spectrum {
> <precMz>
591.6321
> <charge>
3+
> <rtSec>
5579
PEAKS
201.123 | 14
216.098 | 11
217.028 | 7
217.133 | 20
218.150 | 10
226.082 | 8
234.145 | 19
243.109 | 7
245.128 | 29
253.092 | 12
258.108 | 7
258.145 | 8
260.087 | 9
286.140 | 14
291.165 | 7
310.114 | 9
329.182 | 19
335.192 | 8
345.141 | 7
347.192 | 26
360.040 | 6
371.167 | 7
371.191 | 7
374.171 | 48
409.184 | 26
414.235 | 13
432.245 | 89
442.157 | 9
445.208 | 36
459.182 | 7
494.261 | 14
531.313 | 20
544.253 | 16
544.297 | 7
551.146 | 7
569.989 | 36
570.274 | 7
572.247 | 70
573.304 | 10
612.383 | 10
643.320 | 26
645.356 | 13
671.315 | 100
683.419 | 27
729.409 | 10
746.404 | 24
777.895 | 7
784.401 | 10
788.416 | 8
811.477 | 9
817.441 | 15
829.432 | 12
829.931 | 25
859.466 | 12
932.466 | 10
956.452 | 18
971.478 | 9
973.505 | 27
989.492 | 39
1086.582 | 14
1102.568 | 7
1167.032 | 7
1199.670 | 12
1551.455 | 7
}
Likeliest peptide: HDGVYVIGDATNVPTSK, high, 99%
Chemical formula: C77H121N21O27
Theoretical neutral mass: 1771.8741 Da
Explained intensity: 51%
Protein match: Sulfide dehydrogenase, flavoprotein subunit, putative (CT1025, Q8KDM1)
Residues: 280-296
Residues the ladder does not order: H1-D2, S16-K17
Identified fragments: internal TN 216.10, y2+ 234.15, b2+ 253.09, internal IGD 286.14, b3+ 310.11, y3+ 335.19, internal GDAT 345.14, b4+ 409.18, y4-H2O+ 414.24, y4+ 432.25, y5+ 531.31, a5+ 544.25, b5+ 572.25, a6+ 643.32, y6+ 645.36, b6+ 671.32, y7+ 746.40, b7+ 784.40, y8+ 817.44, y9+ 932.47, b9+ 956.45, y10-H2O+ 971.48, y10+ 989.49, y11+ 1102.57

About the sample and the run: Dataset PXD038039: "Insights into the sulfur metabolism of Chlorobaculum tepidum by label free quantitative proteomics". The sample originates from Chlorobaculum tepidum TLS. Sample details: material: whole cell lysate; time: 40 hours post incubation. Cleaved with trypsin. For these spectra the fragmentation method was HCD.